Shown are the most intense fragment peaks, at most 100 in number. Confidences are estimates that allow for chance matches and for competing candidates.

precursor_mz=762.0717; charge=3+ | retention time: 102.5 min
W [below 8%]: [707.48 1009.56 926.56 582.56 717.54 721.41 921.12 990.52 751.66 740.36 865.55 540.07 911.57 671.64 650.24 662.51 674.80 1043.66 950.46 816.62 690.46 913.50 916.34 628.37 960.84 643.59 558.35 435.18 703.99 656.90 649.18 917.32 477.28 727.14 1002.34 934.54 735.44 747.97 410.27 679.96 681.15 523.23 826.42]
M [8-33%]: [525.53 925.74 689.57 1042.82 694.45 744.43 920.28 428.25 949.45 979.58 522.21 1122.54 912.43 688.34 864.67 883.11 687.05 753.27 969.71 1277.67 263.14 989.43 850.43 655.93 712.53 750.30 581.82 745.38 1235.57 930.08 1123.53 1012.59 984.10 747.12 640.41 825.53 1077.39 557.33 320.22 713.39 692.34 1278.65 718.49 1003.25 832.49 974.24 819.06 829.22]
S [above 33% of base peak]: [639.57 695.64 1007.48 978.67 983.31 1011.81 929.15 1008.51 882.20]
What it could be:
1) SLKVEAANVHIDPKFISN(+0.98)GPF, probability 98%
Mods: deamidation on N18; Calculated monoisotopic mass: 2283.1899 Da; Error: +1.5 ppm; Matched intensity: 60%; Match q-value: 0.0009; Protein match: Cadherin-11 (CDH11, P55287); Species: Homo sapiens; Precursor neutral mass: 2283.193 Da
Labelled peaks:
263.14,y2
320.22,y3
410.27,b4-H2O
428.25,b4
435.18,y4
522.21,y5
523.23,y5+i
525.53,b10^2
557.33,b5
581.82,b11^2
628.37,b6
639.57,b12^2
655.93,b18^3
687.05,y12^2
688.34,b13^2
695.64,y19^3
825.53,b15^2
829.22,y15^2
864.67,y16^2
882.20,b16^2
912.43,b9
913.50,b9+i
925.74,b17^2
929.15,y17^2
978.67,y18^2
983.31,b18^2
1007.48,y9
1008.51,y9+i
1011.81,b19^2
1042.82,y19^2
1122.54,y10
1123.53,y10+i
1235.57,y11
1277.67,b12
1278.65,b12+i

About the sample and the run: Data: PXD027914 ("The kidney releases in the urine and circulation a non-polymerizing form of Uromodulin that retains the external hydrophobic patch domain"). Sample from Homo sapiens. Recorded for this sample: method: Orbitrap Fusion Lumos, chymotrypsin digest, CID. The peptides result from digestion with chymotrypsin. Fragmented using CID. Low-resolution MS/MS; allow 0.5 m/z on fragment masses.